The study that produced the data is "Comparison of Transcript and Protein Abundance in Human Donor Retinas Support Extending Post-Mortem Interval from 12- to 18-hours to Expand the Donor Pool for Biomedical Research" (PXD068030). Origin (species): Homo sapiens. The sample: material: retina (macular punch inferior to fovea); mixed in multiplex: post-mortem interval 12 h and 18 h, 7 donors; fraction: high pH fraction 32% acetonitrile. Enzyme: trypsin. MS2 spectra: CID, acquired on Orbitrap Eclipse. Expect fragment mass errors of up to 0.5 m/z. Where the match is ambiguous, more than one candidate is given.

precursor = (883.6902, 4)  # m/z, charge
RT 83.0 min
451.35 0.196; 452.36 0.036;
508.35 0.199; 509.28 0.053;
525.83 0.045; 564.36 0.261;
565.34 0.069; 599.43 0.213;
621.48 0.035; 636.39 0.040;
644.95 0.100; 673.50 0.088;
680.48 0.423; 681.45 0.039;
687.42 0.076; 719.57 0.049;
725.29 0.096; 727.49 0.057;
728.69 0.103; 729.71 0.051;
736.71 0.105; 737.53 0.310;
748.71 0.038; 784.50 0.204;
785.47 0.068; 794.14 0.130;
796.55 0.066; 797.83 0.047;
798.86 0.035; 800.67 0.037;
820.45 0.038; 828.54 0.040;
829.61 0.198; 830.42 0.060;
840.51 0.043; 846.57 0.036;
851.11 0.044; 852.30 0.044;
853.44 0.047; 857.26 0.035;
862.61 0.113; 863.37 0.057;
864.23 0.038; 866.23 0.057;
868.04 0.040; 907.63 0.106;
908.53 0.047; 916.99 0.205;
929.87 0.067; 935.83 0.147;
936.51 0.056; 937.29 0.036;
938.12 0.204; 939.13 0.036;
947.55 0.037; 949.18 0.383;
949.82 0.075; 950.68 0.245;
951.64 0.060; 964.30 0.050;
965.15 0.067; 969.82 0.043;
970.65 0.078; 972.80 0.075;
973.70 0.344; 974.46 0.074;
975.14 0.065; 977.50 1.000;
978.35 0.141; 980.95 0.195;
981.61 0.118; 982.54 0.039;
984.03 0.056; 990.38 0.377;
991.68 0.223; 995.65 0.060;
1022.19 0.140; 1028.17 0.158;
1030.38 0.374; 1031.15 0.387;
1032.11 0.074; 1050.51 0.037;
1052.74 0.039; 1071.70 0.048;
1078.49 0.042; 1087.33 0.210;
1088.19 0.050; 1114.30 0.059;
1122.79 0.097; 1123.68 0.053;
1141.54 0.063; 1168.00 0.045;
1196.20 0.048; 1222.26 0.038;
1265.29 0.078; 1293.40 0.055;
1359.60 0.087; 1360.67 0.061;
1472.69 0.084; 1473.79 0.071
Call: [+304.2071]-LFATDEC[+57.0215]FAIC[+57.0215]NQALQM[+15.9949]HGGYGYLK[+304.2071] [secure]
Chemical formula: C145[13C]14H241N35[15N]4O45S3; Calculated mass: 3530.7282 Da; Error: +1.0 ppm; Backbone bonds with an ion: 16 of 24; Protein match: Isobutyryl-CoA dehydrogenase, mitochondrial (ACAD8, Q9UKU7); Protein positions: 356-380; Neutral mass: 3530.732 Da
Assignments:
ion	m/z
y1	451.35
y1 M+1	452.36
y2	564.36
b3	636.39
b8^2+	644.95
y9^2+	673.50
b9^2+	680.48
y16^3+	725.29
y3	727.49
b4	737.53
y4	784.50
y4 M+1	785.47
y11^2+	794.14
y12^2+	829.61
b13^2+	938.12
y5	947.55
y14^2+	950.68
b14^2+	973.70
b6	981.61
b6 M+1	982.54
y15^2+ or b15^2+	1030.38
y16^2+	1087.33
y17^2+	1122.79
b7	1141.54
y18^2+	1196.20
b9	1359.60
b9 M+1	1360.67
b10	1472.69